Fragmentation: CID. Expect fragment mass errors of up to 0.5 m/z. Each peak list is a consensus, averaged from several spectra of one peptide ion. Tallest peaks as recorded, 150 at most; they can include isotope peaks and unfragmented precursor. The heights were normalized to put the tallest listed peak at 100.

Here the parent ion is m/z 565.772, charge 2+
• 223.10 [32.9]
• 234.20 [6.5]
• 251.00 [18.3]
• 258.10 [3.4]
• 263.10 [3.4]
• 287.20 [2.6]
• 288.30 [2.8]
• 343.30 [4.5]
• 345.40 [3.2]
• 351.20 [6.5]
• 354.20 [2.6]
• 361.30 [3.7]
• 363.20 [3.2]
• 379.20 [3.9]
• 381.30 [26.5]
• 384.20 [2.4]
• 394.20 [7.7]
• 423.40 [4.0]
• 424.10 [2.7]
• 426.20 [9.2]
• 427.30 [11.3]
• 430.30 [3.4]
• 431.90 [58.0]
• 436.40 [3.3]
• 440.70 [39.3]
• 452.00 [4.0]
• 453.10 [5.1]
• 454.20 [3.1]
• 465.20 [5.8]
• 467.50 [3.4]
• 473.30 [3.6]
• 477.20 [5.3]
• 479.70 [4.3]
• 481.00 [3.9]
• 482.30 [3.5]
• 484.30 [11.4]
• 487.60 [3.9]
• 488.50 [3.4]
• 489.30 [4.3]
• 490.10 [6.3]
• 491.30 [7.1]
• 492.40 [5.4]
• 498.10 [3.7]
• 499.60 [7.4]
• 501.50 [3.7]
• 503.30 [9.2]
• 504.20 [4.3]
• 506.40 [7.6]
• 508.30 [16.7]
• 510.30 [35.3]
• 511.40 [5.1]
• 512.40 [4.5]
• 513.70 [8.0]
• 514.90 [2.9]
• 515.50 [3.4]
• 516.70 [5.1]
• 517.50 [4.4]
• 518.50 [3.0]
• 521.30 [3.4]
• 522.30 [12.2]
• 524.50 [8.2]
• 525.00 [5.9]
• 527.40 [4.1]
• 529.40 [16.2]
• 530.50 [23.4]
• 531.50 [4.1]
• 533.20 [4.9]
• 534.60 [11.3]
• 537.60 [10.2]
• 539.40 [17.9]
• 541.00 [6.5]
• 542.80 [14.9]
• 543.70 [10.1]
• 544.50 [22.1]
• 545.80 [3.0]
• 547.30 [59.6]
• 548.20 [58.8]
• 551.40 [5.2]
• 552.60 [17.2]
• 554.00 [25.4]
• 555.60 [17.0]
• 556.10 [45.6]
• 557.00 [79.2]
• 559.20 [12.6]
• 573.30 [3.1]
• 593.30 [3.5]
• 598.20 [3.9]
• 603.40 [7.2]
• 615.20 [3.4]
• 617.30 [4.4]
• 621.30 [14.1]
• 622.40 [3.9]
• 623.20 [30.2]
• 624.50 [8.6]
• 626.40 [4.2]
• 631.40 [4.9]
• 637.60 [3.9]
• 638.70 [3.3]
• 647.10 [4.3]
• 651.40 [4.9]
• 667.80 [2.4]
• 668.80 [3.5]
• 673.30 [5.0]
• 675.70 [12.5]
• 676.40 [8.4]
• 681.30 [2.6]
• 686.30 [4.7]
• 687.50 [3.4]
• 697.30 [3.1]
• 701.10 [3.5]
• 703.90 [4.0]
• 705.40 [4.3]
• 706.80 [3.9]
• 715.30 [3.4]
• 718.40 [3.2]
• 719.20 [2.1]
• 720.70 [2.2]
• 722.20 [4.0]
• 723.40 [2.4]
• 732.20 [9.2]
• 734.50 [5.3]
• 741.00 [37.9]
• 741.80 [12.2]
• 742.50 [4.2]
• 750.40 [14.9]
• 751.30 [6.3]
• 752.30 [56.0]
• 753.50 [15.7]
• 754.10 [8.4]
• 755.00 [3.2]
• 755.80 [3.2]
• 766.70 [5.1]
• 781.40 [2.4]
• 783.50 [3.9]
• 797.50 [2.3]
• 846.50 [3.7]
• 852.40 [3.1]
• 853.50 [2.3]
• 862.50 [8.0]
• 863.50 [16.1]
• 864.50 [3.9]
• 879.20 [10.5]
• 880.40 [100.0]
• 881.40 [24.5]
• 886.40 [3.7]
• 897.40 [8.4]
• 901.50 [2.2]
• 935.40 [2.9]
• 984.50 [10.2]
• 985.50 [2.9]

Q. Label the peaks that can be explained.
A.
880.40: y7
557.00: p-H2O++
752.30: y6
440.70: y7++
510.30: y4
223.10: a2
623.20: y5
381.30: y3
881.40: y7 13C
251.00: b2
508.30: b4
750.40: b6
621.30: b5
522.30: y8++
984.50: b8
732.20: b6-H2O
897.40: b7
234.20: y2
751.30: b6 13C
511.40: y4 13C
622.40: b5 13C
379.20: b3
985.50: b8 13C

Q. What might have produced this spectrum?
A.
* SYQELEFSK [99%]

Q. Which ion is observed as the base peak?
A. Ion y7 is the peak at m/z 880.40: the last 7 residues (QELEFSK), charge 1+.

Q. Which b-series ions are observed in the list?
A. b2, b3, b4, b5, b6, b7 and b8.

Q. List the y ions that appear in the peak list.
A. y2, y3, y4, y5, y6, y7 and y8.

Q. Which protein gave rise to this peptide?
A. Cleavage factor two protein 2 (cft2, O74740), residues 403 to 411.